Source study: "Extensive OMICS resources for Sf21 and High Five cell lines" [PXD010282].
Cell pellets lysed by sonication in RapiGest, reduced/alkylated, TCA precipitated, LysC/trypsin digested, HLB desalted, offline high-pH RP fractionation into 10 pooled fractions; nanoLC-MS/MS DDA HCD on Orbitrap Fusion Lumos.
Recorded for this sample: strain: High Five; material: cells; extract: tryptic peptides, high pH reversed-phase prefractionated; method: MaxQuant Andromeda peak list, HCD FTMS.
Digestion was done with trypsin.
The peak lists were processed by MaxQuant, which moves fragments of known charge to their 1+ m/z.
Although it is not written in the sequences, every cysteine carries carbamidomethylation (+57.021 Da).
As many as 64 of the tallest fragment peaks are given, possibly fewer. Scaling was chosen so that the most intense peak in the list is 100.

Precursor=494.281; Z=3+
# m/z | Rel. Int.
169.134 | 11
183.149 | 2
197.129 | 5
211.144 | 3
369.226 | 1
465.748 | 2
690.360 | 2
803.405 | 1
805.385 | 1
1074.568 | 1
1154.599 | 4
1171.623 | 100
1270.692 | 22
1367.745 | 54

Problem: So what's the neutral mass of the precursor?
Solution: Take the m/z, subtract 1.00728, multiply what remains by 3, and you get 1479.821 Da.

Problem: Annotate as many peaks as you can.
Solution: 369.226 y3 | 690.360 y6 | 805.385 y7 | 1074.568 y9 | 1171.623 y10 | 1270.692 y11 | 1367.745 y12 | 211.144 b2 | 1154.599 y10-NH3 | 183.149 a2 | 169.134 internal-PV-CO | 197.129 internal-PV

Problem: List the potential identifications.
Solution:
1. IPVPLRDFSSPPR (prob. 0.99)

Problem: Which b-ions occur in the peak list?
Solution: b2.